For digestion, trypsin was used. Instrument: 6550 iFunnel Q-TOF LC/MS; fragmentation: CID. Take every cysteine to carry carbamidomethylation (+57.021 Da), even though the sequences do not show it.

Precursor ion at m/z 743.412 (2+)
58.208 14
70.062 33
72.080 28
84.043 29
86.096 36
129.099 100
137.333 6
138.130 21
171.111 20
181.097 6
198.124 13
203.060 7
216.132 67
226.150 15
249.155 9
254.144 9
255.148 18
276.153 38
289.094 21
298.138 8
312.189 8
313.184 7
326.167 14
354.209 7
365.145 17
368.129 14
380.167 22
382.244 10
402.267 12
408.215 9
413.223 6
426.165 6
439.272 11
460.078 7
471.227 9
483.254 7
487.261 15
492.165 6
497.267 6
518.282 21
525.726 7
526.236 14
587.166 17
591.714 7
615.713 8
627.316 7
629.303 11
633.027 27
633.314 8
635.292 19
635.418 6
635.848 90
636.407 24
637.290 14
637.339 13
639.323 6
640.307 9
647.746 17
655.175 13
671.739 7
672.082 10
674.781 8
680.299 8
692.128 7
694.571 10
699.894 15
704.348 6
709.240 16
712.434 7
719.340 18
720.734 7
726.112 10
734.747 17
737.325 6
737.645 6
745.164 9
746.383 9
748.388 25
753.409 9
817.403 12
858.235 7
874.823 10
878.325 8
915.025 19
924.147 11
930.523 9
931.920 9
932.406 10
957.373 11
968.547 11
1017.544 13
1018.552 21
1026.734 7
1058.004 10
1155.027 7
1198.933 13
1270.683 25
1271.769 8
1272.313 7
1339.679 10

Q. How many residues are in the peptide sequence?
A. It has 14 residues.

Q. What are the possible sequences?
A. SKPGVSALIDELEK [99%]

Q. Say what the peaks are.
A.
- 635.85: y12++
- 216.13: b2
- 276.15: y2
- 86.10: Imm-L/I
- 84.04: Imm-E-H2O
- 72.08: Imm-V
- 1270.68: y12
- 518.28: y4
- 699.89: y13++
- 1017.54: y9
- 198.12: b2-H2O
- 968.55: b10
- 382.24: internal-KPGV
- 746.38: y6
- 930.52: y8
- 633.31: y5
- 313.18: b3

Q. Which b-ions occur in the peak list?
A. b2, b3 and b10.

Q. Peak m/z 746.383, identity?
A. mz=746.383; ion=y6; description=the last 6 residues (IDELEK), charge 1+

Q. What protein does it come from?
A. Glycine-rich protein (L484_021067, W9R1K2, Morus notabilis), residues 52 to 65.

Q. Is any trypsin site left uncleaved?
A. Count: 0.